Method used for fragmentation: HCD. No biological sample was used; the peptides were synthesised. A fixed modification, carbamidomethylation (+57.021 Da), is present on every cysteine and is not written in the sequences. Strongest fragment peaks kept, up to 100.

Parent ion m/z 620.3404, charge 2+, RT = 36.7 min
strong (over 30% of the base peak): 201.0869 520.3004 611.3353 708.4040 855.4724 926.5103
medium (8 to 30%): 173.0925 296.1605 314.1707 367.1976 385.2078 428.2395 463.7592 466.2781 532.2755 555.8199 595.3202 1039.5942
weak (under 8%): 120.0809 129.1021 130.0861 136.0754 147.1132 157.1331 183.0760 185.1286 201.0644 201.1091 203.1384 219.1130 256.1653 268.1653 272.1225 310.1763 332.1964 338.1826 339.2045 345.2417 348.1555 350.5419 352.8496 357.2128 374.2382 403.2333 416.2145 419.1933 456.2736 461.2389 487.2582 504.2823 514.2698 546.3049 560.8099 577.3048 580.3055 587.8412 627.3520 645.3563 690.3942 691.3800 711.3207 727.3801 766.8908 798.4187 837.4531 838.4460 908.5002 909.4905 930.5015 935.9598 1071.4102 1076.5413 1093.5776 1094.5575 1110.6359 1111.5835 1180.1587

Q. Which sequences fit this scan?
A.
1) EALAFIERYK 99%

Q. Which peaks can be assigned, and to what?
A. 120.08: Imm-F; 129.10: y1-H2O; 130.09: y1-NH3; 136.08: Imm-Y; 147.11: y1; 157.13: int AL-CO; 173.09: a2; 183.08: b2-H2O; 185.13: int AL; 201.09: b2; 219.11: int AF; 256.17: int ALA; 296.16: b3-H2O; 310.18: y2; 314.17: b3; 332.20: int LAF; 357.21: a4; 367.20: b4-H2O; 385.21: b4; 403.23: int ALAF; 428.24: y6++; 461.24: int AFIE; 463.76: y7++; 466.28: y3; 504.28: a5; 514.27: b5-H2O; 520.30: y8++; 532.28: b5; 546.30: int FIER; 555.82: y9++; 577.30: y4-H2O; 595.32: y4; 611.34: prec-H2O++; 627.35: b6-H2O; 645.36: b6; 690.39: y5-H2O; 691.38: y5-NH3; 708.40: y5; 838.45: y6-NH3; 855.47: y6; 908.50: y7-H2O; 909.49: y7-NH3; 926.51: y7; 930.50: b8; 1039.59: y8; 1076.54: b9-NH3; 1093.58: b9; 1110.64: y9

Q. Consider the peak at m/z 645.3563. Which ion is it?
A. m/z 645.3563 represents b6, namely the first 6 residues (EALAFI), charge 1+.

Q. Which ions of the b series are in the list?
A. b2, b3, b4, b5, b6, b8 and b9.